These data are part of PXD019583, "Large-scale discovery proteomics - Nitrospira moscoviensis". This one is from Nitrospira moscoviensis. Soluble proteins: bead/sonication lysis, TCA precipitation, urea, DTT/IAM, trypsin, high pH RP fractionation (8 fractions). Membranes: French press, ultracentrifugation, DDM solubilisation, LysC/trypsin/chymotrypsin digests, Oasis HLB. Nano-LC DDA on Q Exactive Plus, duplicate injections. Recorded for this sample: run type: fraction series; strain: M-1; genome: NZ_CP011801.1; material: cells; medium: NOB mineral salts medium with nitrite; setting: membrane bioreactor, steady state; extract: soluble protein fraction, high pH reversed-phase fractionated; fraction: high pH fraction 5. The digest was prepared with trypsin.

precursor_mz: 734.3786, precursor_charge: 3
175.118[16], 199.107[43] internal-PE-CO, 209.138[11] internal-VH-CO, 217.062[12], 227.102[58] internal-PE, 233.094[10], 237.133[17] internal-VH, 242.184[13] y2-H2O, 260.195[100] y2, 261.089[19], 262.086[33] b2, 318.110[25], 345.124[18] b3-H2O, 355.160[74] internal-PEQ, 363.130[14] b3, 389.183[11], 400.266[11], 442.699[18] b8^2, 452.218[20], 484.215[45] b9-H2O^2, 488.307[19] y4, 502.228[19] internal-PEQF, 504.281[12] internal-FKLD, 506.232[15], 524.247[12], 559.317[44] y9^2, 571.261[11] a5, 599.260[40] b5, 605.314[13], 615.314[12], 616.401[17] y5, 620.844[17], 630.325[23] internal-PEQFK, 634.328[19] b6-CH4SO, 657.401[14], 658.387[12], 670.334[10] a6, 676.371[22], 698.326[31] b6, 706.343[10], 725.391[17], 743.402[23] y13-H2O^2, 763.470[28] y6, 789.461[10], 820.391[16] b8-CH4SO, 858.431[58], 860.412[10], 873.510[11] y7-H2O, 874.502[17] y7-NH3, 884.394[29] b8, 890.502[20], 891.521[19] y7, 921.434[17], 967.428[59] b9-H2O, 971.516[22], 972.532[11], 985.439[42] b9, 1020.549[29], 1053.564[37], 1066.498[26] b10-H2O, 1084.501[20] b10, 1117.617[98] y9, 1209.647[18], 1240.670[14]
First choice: M[+15.9949]NTVHVGETVPEQFKLDLK [0.99]
PTMs: oxidation on M1 | Formula: C97H157N25O31S | Error: -2.6 ppm | Bond coverage: 12 of 18 | Observed mass: 2200.114 Da | Order not shown by the fragments: M1-N2, V4-H5, G7-E8, P11-E12, L16-D17, L18-K19